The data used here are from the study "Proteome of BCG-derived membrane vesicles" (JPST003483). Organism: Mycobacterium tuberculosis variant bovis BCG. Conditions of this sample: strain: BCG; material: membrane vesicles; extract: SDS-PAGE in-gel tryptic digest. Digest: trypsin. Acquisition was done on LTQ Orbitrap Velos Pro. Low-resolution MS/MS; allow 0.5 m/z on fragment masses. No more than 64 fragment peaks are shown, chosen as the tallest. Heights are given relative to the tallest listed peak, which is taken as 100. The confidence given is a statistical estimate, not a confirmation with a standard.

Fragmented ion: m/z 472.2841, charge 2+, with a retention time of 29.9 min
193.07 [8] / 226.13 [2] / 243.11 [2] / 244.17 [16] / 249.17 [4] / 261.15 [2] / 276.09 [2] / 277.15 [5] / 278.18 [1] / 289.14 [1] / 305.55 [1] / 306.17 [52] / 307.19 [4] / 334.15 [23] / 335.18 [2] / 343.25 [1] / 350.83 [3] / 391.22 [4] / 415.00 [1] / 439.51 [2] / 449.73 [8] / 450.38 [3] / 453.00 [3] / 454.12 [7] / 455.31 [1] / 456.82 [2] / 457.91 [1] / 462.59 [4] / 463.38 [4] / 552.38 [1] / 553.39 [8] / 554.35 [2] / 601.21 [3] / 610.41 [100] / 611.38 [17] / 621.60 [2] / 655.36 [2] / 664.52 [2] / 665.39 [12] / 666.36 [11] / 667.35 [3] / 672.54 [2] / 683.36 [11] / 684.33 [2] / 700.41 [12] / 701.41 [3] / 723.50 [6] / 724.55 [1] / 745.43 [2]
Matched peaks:
  193.07 a1
  226.13 y2-H2O
  244.17 y2
  277.15 y5++
  306.17 a2
  334.15 b2
  343.25 y3
  391.22 b3
  463.38 p-H2O++
  553.39 y5
  554.35 y5 iso1
  601.21 b5
  610.41 y6
  611.38 y6 iso1
  683.36 b6-NH3
  684.33 b6-NH3 iso1
  700.41 b6
  701.41 b6 iso1
  723.50 y7
  724.55 y7 iso1
Proposed peptides:
1) (+57.02)-YLGPLVPK 0.85
Molecular formula: C46H74N10O11
From protein: Catalase-peroxidase (katG, P9WIE5)
Protein positions: 426-433
Precursor neutral mass: 942.554 Da
Residues whose order the peaks leave open: P4-L5, P7-K8